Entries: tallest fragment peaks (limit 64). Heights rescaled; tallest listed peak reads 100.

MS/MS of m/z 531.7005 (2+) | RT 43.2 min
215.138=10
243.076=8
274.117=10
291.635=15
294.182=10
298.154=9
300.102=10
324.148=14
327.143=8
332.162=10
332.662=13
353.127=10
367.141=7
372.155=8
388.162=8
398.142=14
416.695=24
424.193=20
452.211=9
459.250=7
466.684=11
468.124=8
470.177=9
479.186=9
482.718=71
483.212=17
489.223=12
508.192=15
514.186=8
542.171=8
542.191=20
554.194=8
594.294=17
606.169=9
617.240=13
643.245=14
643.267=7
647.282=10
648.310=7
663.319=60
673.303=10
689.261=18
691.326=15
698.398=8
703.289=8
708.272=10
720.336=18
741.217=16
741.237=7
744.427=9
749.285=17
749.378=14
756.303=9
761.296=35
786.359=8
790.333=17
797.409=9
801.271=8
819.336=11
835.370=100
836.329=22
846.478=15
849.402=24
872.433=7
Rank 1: DWS[+79.9663]HYFK - firm
Mods: phosphorylation on S3 | Calculated mass: 1061.4008 Da | Cleavages seen: 4 of 6 | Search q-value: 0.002 | Source protein: Keratin, type I cytoskeletal 18 (KRT18, P05783) | Residues: 125-131 | Protein's organism: Homo sapiens
Peak assignments: {"274.117": "a2", "294.182": "y2", "332.162": "y5-H3PO4²⁺", "372.155": "y5-H2O²⁺", "482.718": "prec-H3PO4²⁺", "508.192": "b4-H3PO4", "594.294": "y4", "606.169": "b4", "663.319": "y5-H3PO4", "761.296": "y5", "849.402": "y6-H3PO4"}

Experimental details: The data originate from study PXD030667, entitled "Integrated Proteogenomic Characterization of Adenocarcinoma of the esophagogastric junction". The sample was sourced from Homo sapiens. The proteins underwent trypsin digestion. Which instrument? autoflex.